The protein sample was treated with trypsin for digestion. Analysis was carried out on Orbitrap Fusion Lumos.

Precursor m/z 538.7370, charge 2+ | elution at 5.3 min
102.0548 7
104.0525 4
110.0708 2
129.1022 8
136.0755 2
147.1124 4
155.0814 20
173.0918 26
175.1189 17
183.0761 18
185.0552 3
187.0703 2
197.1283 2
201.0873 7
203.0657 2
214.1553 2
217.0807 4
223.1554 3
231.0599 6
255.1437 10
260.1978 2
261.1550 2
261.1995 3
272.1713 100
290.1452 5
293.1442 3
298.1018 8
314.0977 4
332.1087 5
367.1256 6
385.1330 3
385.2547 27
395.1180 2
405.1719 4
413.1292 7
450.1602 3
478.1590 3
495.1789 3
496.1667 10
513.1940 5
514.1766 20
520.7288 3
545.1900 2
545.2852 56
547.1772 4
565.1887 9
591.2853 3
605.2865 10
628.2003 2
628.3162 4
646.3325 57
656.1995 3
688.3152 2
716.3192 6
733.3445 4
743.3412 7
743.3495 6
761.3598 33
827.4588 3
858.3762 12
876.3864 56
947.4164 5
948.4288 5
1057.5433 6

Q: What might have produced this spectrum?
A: EADDTC(cam)IPR
Match probability: 0.99
Also possible: none

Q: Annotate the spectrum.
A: 272.1713 -> y(2)+, 646.3325 -> y(5)+, 876.3864 -> y(7)+, 545.2852 -> y(4)+, 761.3598 -> y(6)+, 385.2547 -> y(3)+, 173.0918 -> a(2)+, 514.1766 -> b(5)-H2O+, 183.0761 -> b(2)-H2O+, 175.1189 -> y(1)+, 858.3762 -> y(7)-H2O+, 255.1437 -> y(2)-NH3+, 298.1018 -> b(3)-H2O+, 413.1292 -> b(4)-H2O+, 102.0548 -> a(1)+, 201.0873 -> b(2)+, 743.3495 -> y(6)-H2O+, 231.0599 -> int DD, 947.4164 -> y(8)+, 332.1087 -> int DDT, 314.0977 -> int DDT-H2O, 217.0807 -> int DT, 628.3162 -> y(5)-H2O+, 187.0703 -> int AD, 203.0657 -> int DD-CO

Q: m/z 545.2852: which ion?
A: Ion y(4)+ is the peak at m/z 545.2852: the last 4 residues (CIPR), charge 1+.

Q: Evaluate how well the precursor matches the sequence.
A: Theoretical m/z 538.7375; mass error -0.9 ppm.

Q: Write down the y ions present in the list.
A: y1, y2, y3, y4, y5, y6, y7 and y8.